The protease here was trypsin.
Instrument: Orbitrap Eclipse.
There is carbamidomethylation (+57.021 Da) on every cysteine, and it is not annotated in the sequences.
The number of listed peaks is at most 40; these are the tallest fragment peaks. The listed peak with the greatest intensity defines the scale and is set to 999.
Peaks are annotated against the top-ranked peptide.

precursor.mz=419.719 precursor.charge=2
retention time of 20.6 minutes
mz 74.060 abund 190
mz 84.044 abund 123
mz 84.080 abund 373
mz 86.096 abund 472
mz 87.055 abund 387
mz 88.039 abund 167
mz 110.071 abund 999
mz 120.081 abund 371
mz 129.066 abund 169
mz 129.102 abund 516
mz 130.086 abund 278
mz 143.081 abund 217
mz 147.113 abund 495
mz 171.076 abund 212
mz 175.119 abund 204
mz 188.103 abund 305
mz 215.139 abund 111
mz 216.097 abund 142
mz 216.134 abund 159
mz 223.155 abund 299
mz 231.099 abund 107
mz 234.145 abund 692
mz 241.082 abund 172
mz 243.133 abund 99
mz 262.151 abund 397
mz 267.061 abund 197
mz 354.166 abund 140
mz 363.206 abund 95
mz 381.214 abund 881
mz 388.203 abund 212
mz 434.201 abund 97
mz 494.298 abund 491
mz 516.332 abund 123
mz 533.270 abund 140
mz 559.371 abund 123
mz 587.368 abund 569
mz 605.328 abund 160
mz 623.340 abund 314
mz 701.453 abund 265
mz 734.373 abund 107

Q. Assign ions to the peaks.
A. y1 = 147.113; y2 = 234.145; y3 = 381.214; y4 = 494.298; y5 = 623.340; b2 = 216.097; y1-H2O = 129.102; y1-NH3 = 130.086; y2-H2O = 216.134; y3-H2O = 363.206; y5-H2O = 605.328; a1 = 87.055; a2 = 188.103; internal-EI-CO = 215.139; internal-TE = 231.099; internal-EI = 243.133; Imm-T = 74.060; Imm-E-H2O = 84.044; Imm-K-NH3 = 84.080; Imm-L/I = 86.096; Imm-F = 120.081

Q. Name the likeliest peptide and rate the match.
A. NTEIFSK, probability 99%

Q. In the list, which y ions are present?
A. y1, y2, y3, y4 and y5.

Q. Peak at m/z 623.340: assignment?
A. The peak at m/z 623.340 comes from y5, that is, the last 5 residues (EIFSK), charge 1+.